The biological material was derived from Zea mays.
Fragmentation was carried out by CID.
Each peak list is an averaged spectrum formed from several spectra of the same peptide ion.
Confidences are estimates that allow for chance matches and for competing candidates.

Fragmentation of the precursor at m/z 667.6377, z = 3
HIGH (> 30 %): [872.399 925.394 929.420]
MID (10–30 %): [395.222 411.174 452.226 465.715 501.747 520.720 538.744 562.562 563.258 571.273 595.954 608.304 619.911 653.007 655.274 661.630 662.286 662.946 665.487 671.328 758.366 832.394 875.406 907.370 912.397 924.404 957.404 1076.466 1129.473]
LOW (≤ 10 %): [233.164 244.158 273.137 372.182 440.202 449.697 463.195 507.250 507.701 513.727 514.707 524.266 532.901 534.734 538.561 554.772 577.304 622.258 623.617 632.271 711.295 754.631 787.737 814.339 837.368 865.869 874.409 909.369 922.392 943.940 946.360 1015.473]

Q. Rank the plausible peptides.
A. AAQTHVDN[Deamidated]SFGNSFEFTK [very strong]

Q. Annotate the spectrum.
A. 372.182 b4; 395.222 y3; 463.195 b9²⁺; 524.266 y4; 538.744 y9²⁺; 608.304 b6; 622.258 b12²⁺; 671.328 y5; 758.366 y6; 865.869 y15²⁺; 872.399 y7; 907.370 b9-H2O; 912.397 y8-NH3; 925.394 b9; 929.420 y8; 1129.473 b11